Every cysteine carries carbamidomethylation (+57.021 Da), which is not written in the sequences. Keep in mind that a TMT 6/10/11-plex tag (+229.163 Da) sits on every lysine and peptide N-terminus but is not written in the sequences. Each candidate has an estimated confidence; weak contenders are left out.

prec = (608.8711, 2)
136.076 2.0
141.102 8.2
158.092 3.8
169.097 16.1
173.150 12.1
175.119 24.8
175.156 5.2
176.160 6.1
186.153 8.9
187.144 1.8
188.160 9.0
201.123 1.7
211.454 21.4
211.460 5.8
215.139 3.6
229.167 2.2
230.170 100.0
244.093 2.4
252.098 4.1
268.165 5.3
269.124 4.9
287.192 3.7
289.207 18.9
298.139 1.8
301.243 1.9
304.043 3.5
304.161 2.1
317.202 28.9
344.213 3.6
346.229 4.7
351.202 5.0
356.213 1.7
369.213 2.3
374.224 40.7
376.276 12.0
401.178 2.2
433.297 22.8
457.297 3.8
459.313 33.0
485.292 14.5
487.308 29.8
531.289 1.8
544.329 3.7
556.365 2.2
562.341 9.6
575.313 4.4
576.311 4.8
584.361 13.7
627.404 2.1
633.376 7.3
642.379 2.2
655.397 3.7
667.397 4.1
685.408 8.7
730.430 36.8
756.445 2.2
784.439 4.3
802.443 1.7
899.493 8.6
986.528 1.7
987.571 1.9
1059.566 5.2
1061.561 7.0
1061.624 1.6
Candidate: SGLPAEGK (0.99)
PTMs: only the fixed ones | Molecular formula: C48[13C]8H95N11[15N]2O16 | Theoretical neutral mass: 1215.7229 Da | Error: +3.9 ppm | Bond coverage: 7 of 7 | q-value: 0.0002 | Order not shown by the fragments: none
What each peak is:
- 141.102: int PA-CO
- 169.097: int PA
- 230.170: tag ion
- 268.165: int GLP
- 289.207: a1
- 298.139: int PAE
- 317.202: b1
- 346.229: a2
- 356.213: b2-H2O
- 374.224: b2
- 376.276: y1
- 433.297: y2
- 459.313: a3
- 487.308: b3
- 544.329: y3-H2O
- 556.365: a4
- 562.341: y3
- 584.361: b4
- 627.404: a5
- 633.376: y4
- 655.397: b5
- 730.430: y5
- 756.445: a6
- 784.439: b6
Apparently also in the isolation window: SPAVTLNER, charge 2, m/z 608.35; its peaks: y1 175.119, y2 304.161, b3 485.292, y4 531.289, b5 685.408, y7 802.443, y8 899.493

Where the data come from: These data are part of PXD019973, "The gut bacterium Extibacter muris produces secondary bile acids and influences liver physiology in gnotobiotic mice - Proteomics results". This sample is of Mus musculus origin. Conditions of this sample: material: liver. Protease: trypsin. Note that the instrument was Q Exactive HF.